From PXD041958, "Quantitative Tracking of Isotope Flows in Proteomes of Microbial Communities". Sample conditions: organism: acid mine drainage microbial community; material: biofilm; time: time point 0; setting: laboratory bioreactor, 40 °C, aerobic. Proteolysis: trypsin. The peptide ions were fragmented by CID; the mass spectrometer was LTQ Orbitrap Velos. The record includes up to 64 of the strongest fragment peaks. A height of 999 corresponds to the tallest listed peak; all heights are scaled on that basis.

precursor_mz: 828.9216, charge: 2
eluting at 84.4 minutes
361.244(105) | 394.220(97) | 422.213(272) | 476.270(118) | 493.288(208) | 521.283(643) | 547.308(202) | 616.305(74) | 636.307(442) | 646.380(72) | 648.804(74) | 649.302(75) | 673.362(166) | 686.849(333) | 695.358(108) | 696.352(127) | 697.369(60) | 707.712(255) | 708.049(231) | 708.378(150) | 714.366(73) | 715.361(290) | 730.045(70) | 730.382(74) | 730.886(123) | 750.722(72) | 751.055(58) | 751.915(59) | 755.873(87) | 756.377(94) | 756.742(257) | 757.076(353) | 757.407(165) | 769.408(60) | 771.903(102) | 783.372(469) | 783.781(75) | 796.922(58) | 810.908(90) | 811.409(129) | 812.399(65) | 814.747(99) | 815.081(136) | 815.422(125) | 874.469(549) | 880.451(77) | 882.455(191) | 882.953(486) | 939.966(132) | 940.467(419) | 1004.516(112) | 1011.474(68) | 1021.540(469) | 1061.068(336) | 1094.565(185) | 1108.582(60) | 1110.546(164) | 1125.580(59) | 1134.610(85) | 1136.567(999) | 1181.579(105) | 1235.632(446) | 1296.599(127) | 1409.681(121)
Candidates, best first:
* GGLGHVN[+0.9840]FPMVADLTK (prob. 0.99)
Modifications: deamidation on N7
Calculated mass: 1655.8341 Da
Mass error: -3.3 ppm
Matched intensity: 56%
Cleavages seen: 13 of 15
Measured neutral mass: 1655.829 Da
Order taken from the database: P9-M10
Ions assigned: 361.244 is y3 | 476.270 is y4 | 547.308 is y5 | 646.380 is y6 | 874.469 is y8 | 1021.540 is y9 | 1136.567 is y10 | 1235.632 is y11 | 686.849 is y12++ | 715.361 is y13++ | 771.903 is y14++ | 422.213 is b5 | 521.283 is b6 | 636.307 is b7 | 783.372 is b8 | 1011.474 is b10 | 1110.546 is b11 | 1181.579 is b12 | 1296.599 is b13 | 648.804 is b13++ | 1409.681 is b14 | 755.873 is b15++ | 1004.516 is y9-NH3 | 394.220 is a5 | 493.288 is a6 | 649.302 is b13++ isotope | 756.377 is b15++ isotope